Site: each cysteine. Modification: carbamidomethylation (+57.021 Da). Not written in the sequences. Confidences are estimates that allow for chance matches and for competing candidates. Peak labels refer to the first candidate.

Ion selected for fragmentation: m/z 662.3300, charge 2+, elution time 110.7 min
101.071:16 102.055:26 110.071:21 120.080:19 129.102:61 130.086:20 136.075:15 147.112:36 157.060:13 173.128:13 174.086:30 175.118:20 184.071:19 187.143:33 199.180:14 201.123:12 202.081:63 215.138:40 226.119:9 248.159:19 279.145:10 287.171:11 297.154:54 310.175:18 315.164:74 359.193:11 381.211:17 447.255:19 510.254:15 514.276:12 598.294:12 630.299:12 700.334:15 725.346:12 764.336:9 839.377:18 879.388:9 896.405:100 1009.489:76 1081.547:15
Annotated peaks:
ion	m/z
y1	147.112
y2	310.175
y3	381.211
y4	510.254
y6	725.346
y7	839.377
y8	896.405
y9	1009.489
b2	202.081
b3	315.164
y1-H2O	129.102
y1-NH3	130.086
y8-NH3	879.388
b2-H2O	184.071
b3-H2O	297.154
a2	174.086
a3	287.171
internal SI-CO	173.128
internal SI	201.123
imm. Q	101.071
imm. E	102.055
imm. Y	136.075
Candidate peptides:
- NSIIGNSQEAYK [99%]
Modified residues: none | Elemental formula: C56H90N16O21 | Calculated mass: 1322.6466 Da | Backbone bonds with an ion: 9 of 11 | From protein: Tyrosine 3-monooxygenase/tryptophan 5-monooxygenase activation protein, beta polypeptide like (ywhabl, Q6PC82) | Protein positions: 139-150 | Taxon: Danio rerio

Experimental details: The sample material stems from Danio rerio. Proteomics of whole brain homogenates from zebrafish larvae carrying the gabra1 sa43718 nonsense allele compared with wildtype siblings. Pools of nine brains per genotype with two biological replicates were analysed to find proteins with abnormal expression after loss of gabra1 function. Sample details: material: whole brain homogenate. The proteins had been digested by trypsin. The peptides were measured on Q Exactive.